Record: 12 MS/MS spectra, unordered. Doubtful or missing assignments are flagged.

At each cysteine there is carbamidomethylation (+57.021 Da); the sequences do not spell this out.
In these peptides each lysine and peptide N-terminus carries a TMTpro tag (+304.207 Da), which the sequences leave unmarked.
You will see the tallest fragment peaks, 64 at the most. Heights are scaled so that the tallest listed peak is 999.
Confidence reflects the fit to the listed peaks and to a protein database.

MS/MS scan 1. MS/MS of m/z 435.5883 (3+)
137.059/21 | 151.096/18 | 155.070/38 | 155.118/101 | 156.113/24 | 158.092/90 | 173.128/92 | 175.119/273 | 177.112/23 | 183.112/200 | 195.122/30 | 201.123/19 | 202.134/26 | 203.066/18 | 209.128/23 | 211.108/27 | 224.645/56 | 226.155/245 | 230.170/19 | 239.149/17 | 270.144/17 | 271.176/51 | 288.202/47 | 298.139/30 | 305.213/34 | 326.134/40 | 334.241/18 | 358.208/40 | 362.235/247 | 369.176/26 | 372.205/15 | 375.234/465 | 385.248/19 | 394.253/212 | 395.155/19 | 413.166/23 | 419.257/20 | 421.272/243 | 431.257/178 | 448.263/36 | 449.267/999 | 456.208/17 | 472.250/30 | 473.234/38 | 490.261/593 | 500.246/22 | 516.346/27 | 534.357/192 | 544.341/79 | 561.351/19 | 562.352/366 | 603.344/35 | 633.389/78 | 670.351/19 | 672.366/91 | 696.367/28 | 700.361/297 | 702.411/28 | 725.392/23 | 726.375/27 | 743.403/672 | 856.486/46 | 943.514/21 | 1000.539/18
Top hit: GSLAS(-h2o)LDSLR
ID confidence: highly likely, 90%
PTMs: dehydration on S5 | Elemental formula: C50[13C]7H98N14[15N]2O18 | Cleavages seen: 9 of 9 | Protein's organism: Homo sapiens | Measured neutral mass: 1303.743 Da
Annotation: {"155.118": "int(S(-h2o)L-CO)", "158.092": "y1-NH3+", "173.128": "int(SL-CO)", "175.119": "y1+", "183.112": "int(S(-h2o)L)", "201.123": "int(SL)", "203.066": "int(DS)", "271.176": "y2-NH3+", "288.202": "y2+", "298.139": "int(S(-h2o)LD)", "305.213": "intact tag", "334.241": "a1+", "358.208": "y3-NH3+", "362.235": "b1+", "369.176": "int(AS(-h2o)LD)", "372.205": "y7++", "375.234": "y3+", "421.272": "a2+", "431.257": "b2-H2O+", "449.267": "b2+", "472.250": "y4-H2O+", "473.234": "y4-NH3+", "490.261": "y4+", "534.357": "a3+", "544.341": "b3-H2O+", "562.352": "b3+", "603.344": "y5+", "633.389": "b4+", "672.366": "y6+", "702.411": "b5+", "725.392": "y7-H2O+", "726.375": "y7-NH3+", "743.403": "y7+", "856.486": "y8+", "943.514": "y9+"}

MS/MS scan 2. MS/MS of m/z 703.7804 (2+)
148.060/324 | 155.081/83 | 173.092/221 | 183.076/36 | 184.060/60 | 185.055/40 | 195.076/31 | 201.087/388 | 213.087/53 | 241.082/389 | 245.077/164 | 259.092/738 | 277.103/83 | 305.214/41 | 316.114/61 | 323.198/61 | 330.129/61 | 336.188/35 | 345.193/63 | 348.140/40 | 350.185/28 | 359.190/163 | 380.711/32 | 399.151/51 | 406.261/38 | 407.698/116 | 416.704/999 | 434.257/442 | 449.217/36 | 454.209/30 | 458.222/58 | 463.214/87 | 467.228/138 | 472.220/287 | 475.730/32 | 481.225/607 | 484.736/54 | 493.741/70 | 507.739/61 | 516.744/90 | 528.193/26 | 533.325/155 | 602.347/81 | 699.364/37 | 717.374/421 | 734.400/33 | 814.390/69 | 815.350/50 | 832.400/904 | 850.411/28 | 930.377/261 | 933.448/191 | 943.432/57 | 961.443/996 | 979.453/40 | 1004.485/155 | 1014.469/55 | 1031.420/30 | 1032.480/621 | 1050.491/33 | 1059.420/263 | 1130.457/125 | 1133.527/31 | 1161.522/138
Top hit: EVS(ph)DDEAEE
ID confidence: almost certain, 99%
PTMs: phosphorylation on S3 | Elemental formula: C47[13C]7H85N10[15N]2O29P | Cleavages seen: 7 of 8 | Protein's organism: Homo sapiens | Measured neutral mass: 1405.546 Da | Specificity: one end was not made by the enzyme
Annotation: {"148.060": "y1+", "173.092": "int(EA-CO)", "183.076": "int(EA-H2O)", "201.087": "int(EA)", "245.077": "int(DE)", "259.092": "y2-H2O+", "277.103": "y2+", "305.214": "intact tag", "316.114": "int(DEA)", "330.129": "y3-H2O+", "348.140": "y3+", "406.261": "a1+", "434.257": "b1+", "533.325": "b2+", "602.347": "b3-H3PO4+", "717.374": "b4-H3PO4+", "815.350": "b4+", "832.400": "b5-H3PO4+", "930.377": "b5+", "961.443": "b6-H3PO4+", "1031.420": "a6+", "1032.480": "b7-H3PO4+", "1059.420": "b6+", "1130.457": "b7+", "1161.522": "b8-H3PO4+"}

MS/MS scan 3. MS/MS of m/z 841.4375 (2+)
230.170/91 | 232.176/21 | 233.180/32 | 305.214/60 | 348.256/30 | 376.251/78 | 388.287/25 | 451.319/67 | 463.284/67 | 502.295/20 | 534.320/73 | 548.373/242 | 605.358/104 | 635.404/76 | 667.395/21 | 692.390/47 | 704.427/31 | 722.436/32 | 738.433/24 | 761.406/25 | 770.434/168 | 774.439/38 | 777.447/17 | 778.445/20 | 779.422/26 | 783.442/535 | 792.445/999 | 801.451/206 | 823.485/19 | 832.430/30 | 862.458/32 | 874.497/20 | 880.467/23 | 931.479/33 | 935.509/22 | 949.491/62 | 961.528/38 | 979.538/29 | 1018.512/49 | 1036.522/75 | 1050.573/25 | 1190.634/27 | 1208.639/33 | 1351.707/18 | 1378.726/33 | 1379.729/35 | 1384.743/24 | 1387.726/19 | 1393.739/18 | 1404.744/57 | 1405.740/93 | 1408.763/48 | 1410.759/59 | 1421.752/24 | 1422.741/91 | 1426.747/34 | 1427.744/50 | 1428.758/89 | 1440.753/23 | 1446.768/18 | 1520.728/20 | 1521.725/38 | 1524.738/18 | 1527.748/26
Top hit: ASAASSTS(ph)SPK
ID confidence: about even, 45%
Alternatives: ASAASS(ph)TSSPK, about even, 40%; ASAASST(ph)SSPK, less likely, 10%
Too few site-determining ions to place the modification firmly.
Protein's organism: Homo sapiens | Measured neutral mass: 1680.860 Da
Annotation (best match): {"305.214": "intact tag", "348.256": "a1+", "376.251": "b1+", "451.319": "y1+", "463.284": "b2+", "534.320": "b3+", "548.373": "y2+", "605.358": "b4+", "635.404": "y3+", "692.390": "b5+", "704.427": "y4-H3PO4+", "761.406": "b6-H2O+", "779.422": "b6+", "792.445": "precursor-H3PO4++", "832.430": "precursor-H2O++", "862.458": "b7-H2O+", "880.467": "b7+", "949.491": "b8-H3PO4+", "979.538": "y7-H3PO4+", "1036.522": "b9-H3PO4+", "1050.573": "y8-H3PO4+", "1208.639": "y10-H3PO4+"}

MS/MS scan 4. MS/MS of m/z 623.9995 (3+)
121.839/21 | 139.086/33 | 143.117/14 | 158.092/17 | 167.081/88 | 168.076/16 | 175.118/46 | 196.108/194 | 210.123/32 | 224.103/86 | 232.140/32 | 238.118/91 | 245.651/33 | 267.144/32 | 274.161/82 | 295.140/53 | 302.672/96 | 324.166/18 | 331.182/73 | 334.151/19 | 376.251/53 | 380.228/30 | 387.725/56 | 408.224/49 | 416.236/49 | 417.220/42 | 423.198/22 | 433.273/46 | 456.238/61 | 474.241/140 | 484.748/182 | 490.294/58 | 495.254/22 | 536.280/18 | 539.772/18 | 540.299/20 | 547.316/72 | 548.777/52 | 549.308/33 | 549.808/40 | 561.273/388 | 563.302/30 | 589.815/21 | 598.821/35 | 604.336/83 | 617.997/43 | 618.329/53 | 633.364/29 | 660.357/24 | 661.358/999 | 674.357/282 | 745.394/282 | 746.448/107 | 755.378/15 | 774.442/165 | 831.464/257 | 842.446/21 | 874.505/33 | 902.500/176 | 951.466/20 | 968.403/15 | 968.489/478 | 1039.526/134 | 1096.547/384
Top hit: AGGGGGLGAGS(-h2o)PALSGGQGR
ID confidence: highly likely, 90%
PTMs: dehydration on S11 | Elemental formula: C71[13C]7H129N25[15N]2O26 | Cleavages seen: 18 of 19 | Protein's organism: Homo sapiens | Measured neutral mass: 1868.977 Da
Annotation: {"139.086": "int(S(-h2o)P-CO)", "158.092": "y1-NH3+", "167.081": "int(S(-h2o)P)", "175.118": "y1+", "224.103": "int(GS(-h2o)P)", "232.140": "y2+", "238.118": "int(S(-h2o)PA)", "295.140": "int(AGS(-h2o)P)", "376.251": "b1+", "417.220": "y4+", "433.273": "b2+", "456.238": "y10++", "474.241": "y5+", "484.748": "y11++", "490.294": "b3+", "539.772": "y13-H2O++", "547.316": "b4+", "548.777": "y13++", "561.273": "y6+", "604.336": "b5+", "617.997": "precursor-H2O+++", "618.329": "precursor-NH3+++", "633.364": "a6+", "661.358": "b6+", "674.357": "y7+", "745.394": "y8+", "746.448": "a7+", "774.442": "b7+", "831.464": "b8+", "842.446": "y9+", "874.505": "a9+", "902.500": "b9+", "951.466": "y11-NH3+", "968.489": "y11+", "1039.526": "y12+", "1096.547": "y13+"}

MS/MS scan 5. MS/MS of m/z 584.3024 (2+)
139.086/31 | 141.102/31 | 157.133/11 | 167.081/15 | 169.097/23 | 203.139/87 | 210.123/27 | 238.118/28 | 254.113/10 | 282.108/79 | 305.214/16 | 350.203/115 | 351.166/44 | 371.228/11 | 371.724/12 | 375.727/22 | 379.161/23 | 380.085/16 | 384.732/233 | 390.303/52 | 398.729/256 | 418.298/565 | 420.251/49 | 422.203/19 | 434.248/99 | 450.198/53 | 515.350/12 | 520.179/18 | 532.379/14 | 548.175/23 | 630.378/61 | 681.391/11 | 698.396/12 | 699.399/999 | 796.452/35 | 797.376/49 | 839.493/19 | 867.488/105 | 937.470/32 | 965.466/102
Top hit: LPDS(ph)PALA
ID confidence: almost certain, 99%
PTMs: phosphorylation on S4 | Elemental formula: C43[13C]7H84N9[15N]2O18P | Cleavages seen: 5 of 7 | Protein's organism: Homo sapiens | Measured neutral mass: 1166.590 Da | Specificity: one end was not made by the enzyme
Annotation: {"141.102": "int(PA-CO)", "169.097": "int(PA)", "203.139": "y2+", "305.214": "intact tag", "371.228": "y4+", "380.085": "int(PDS(ph))", "390.303": "a1+", "418.298": "b1+", "515.350": "b2+", "548.175": "int(PDS(ph)PA)", "630.378": "b3+", "699.399": "b4-H3PO4+", "796.452": "b5-H3PO4+", "797.376": "b4+", "867.488": "b6-H3PO4+", "937.470": "a6+", "965.466": "b6+"}

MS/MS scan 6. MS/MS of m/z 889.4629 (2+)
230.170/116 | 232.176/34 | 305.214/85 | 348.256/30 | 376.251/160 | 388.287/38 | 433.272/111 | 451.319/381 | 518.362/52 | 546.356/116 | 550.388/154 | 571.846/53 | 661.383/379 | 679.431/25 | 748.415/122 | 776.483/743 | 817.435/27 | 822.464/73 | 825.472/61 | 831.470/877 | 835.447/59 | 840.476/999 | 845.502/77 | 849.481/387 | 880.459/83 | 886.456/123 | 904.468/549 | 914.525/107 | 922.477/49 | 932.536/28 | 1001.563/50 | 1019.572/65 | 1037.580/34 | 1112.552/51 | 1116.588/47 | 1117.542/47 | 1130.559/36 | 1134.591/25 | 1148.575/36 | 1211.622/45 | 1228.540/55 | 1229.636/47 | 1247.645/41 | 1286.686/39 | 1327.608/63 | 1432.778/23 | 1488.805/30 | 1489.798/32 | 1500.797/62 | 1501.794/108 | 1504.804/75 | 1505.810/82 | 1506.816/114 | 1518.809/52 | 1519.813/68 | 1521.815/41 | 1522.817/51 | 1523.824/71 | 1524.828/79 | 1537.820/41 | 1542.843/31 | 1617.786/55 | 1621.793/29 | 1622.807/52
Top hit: AGIDSSS(ph)PEVK
ID confidence: almost certain, 99%
PTMs: phosphorylation on S7 | Elemental formula: C61[13C]14H127N14[15N]4O28P | Cleavages seen: 10 of 10 | Protein's organism: Homo sapiens | Measured neutral mass: 1776.911 Da | Specificity: one end was not made by the enzyme
Annotation: {"305.214": "intact tag", "348.256": "a1+", "376.251": "b1+", "433.272": "b2+", "451.319": "y1+", "518.362": "a3+", "546.356": "b3+", "550.388": "y2+", "661.383": "b4+", "679.431": "y3+", "748.415": "b5+", "776.483": "y4+", "817.435": "b6-H2O+", "835.447": "b6+", "840.476": "precursor-H3PO4++", "845.502": "y5-H3PO4+", "880.459": "precursor-H2O++", "904.468": "b7-H3PO4+", "932.536": "y6-H3PO4+", "1019.572": "y7-H3PO4+", "1117.542": "y7+", "1130.559": "b9-H3PO4+", "1134.591": "y8-H3PO4+", "1228.540": "b9+", "1229.636": "b10-H3PO4+", "1327.608": "b10+"}

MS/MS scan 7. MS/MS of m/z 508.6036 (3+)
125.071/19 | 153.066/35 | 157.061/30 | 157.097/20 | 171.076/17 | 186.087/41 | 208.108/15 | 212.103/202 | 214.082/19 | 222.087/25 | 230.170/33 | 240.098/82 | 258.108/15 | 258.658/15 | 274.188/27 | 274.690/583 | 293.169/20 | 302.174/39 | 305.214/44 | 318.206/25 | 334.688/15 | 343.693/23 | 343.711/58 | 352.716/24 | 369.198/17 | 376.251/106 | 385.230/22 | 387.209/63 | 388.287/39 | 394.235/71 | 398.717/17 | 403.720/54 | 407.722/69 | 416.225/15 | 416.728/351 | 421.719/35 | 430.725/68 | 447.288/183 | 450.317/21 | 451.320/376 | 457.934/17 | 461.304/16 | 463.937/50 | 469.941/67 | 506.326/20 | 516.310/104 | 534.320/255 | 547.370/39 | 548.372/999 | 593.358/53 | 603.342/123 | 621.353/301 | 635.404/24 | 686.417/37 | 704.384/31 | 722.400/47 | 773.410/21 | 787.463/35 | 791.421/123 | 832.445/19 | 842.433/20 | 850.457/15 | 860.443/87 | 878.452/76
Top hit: AASSTS(ph)SPK
ID confidence: highly likely, 95%
PTMs: phosphorylation on S6 | Elemental formula: C49[13C]14H109N12[15N]4O24P | Cleavages seen: 8 of 8 | Protein's organism: Homo sapiens | Measured neutral mass: 1522.789 Da | Specificity: one end was not made by the enzyme
Annotation: {"274.690": "y2++", "305.214": "intact tag", "318.206": "y3++", "352.716": "y4-H3PO4++", "376.251": "b1+", "447.288": "b2+", "451.320": "y1+", "506.326": "a3+", "516.310": "b3-H2O+", "534.320": "b3+", "548.372": "y2+", "593.358": "a4+", "603.342": "b4-H2O+", "621.353": "b4+", "635.404": "y3+", "704.384": "b5-H2O+", "722.400": "b5+", "791.421": "b6-H3PO4+", "878.452": "b7-H3PO4+"}

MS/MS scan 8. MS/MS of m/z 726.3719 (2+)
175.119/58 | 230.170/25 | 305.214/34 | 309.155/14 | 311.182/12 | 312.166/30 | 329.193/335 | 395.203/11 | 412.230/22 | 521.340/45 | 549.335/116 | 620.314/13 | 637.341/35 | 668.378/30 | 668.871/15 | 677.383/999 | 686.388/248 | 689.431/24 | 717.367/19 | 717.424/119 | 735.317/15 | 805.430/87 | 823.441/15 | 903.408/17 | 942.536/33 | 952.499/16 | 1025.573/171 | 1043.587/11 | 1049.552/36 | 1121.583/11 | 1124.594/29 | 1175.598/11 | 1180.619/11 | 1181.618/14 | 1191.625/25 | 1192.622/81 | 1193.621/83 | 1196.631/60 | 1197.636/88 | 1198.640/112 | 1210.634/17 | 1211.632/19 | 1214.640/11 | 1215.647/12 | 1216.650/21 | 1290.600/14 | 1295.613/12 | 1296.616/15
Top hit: PFPAPQT(ph)PGR
ID confidence: almost certain, 99%
PTMs: phosphorylation on T7 | Elemental formula: C57[13C]7H100N15[15N]2O19P | Cleavages seen: 5 of 9 | Protein's organism: Homo sapiens | Measured neutral mass: 1450.729 Da
Annotation: {"175.119": "y1+", "305.214": "intact tag", "311.182": "y3-H2O+", "312.166": "y3-NH3+", "329.193": "y3+", "412.230": "y4-H3PO4+", "521.340": "a2+", "549.335": "b2+", "637.341": "y6-H3PO4+", "677.383": "precursor-H3PO4++", "689.431": "a4+", "717.367": "precursor-H2O++", "717.424": "b4+", "735.317": "y6+", "805.430": "y8-H3PO4+", "903.408": "y8+", "942.536": "b6+", "952.499": "y9-H3PO4+", "1025.573": "b7-H3PO4+"}

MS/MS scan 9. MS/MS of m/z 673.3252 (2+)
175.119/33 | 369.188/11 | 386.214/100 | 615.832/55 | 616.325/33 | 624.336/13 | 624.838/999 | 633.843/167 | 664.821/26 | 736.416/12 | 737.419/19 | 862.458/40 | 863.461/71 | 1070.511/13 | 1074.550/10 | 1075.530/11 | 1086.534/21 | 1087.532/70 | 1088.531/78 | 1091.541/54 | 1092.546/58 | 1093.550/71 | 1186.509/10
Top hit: SSSGLGS(ph)PNR
ID confidence: highly likely, 85%
PTMs: phosphorylation on S7 | Elemental formula: C45[13C]7H90N15[15N]2O22P | Cleavages seen: 3 of 9 | Protein's organism: Homo sapiens | Measured neutral mass: 1344.636 Da | Specificity: one end was not made by the enzyme
Annotation: {"175.119": "y1+", "369.188": "y3-NH3+", "386.214": "y3+", "624.336": "precursor-H3PO4++", "664.821": "precursor-NH3++", "736.416": "b5+", "862.458": "b7-H3PO4+"}

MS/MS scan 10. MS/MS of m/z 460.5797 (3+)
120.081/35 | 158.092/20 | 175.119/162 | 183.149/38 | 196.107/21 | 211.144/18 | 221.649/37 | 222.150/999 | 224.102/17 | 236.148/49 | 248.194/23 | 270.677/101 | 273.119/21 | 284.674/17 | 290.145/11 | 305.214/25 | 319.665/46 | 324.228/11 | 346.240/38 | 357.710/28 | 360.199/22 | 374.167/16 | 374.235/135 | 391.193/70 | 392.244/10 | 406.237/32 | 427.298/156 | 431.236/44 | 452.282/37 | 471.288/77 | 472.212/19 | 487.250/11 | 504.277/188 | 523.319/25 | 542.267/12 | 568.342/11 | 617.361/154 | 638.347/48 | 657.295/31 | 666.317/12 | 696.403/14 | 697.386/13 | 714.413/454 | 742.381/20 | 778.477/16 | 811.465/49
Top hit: FADLS(-h2o)EAANR
ID confidence: less likely, 35%
Measured neutral mass: 1378.717 Da
Annotation: {"120.081": "immonium F", "158.092": "y1-NH3+", "175.119": "y1+", "305.214": "intact tag", "360.199": "y3+", "431.236": "y4+", "452.282": "b1+", "523.319": "b2+", "542.267": "y5-H2O+", "638.347": "b3+", "742.381": "y7+"}

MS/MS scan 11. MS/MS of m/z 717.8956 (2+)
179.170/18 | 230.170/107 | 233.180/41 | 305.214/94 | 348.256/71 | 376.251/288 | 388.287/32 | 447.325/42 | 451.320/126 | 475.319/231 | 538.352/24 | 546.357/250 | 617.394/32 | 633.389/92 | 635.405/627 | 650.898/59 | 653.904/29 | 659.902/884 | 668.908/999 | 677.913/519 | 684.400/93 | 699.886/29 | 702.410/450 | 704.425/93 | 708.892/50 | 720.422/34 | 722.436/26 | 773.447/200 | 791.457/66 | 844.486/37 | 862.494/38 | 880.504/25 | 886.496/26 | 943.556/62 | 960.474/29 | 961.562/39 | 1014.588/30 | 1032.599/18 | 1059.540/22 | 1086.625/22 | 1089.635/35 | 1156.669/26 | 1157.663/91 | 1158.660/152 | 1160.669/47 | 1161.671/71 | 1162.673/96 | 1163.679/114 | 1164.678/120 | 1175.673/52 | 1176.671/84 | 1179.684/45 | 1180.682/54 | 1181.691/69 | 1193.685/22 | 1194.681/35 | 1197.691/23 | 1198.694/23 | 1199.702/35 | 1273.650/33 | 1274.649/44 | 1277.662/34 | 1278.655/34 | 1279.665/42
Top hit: AVASS(ph)PSK
ID confidence: almost certain, 98%
PTMs: phosphorylation on S5 | Elemental formula: C47[13C]14H106N11[15N]4O21P | Cleavages seen: 7 of 7 | Protein's organism: Homo sapiens | Measured neutral mass: 1433.777 Da | Specificity: one end was not made by the enzyme
Annotation: {"305.214": "intact tag", "348.256": "a1+", "376.251": "b1+", "447.325": "a2+", "451.320": "y1+", "475.319": "b2+", "538.352": "y2+", "546.357": "b3+", "617.394": "y3-H2O+", "633.389": "b4+", "635.405": "y3+", "668.908": "precursor-H3PO4++", "702.410": "b5-H3PO4+", "704.425": "y4-H3PO4+", "708.892": "precursor-H2O++", "791.457": "y5-H3PO4+", "862.494": "y6-H3PO4+", "886.496": "b7-H3PO4+", "960.474": "y6+", "961.562": "y7-H3PO4+", "1059.540": "y7+"}

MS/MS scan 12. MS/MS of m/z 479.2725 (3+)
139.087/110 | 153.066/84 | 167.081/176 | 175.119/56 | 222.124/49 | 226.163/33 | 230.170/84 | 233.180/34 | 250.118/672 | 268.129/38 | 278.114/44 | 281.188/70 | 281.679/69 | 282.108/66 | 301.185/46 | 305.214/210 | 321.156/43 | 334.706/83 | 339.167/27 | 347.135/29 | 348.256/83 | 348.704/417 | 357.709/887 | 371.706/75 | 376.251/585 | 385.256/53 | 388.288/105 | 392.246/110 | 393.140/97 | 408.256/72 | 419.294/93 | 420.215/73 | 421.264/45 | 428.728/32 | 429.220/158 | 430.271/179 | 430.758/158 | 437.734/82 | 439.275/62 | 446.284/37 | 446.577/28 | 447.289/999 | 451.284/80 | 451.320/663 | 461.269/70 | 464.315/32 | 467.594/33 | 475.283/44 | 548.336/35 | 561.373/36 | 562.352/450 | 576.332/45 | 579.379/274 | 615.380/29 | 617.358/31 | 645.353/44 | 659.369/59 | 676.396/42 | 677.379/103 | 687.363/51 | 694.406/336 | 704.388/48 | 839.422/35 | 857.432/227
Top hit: AAES(-h2o)PDQK
ID confidence: highly likely, 90%
PTMs: dehydration on S4 | Elemental formula: C50[13C]14H104N12[15N]4O20 | Cleavages seen: 7 of 7 | Protein's organism: Homo sapiens | Measured neutral mass: 1434.796 Da
Annotation: {"139.087": "int(S(-h2o)P-CO)", "167.081": "int(S(-h2o)P)", "226.163": "y1++", "281.679": "y2-NH3++", "282.108": "int(S(-h2o)PD)", "305.214": "intact tag", "348.256": "a1+", "376.251": "b1+", "419.294": "a2+", "447.289": "b2+", "451.320": "y1+", "548.336": "a3+", "562.352": "y2-NH3+", "576.332": "b3+", "579.379": "y2+", "617.358": "a4+", "645.353": "b4+", "676.396": "y3-H2O+", "677.379": "y3-NH3+", "694.406": "y3+", "839.422": "b6-H2O+", "857.432": "b6+"}

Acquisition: Material from Homo sapiens was analysed. Protein digestion was performed with trypsin. Run on Orbitrap Ascend, fragmented with HCD.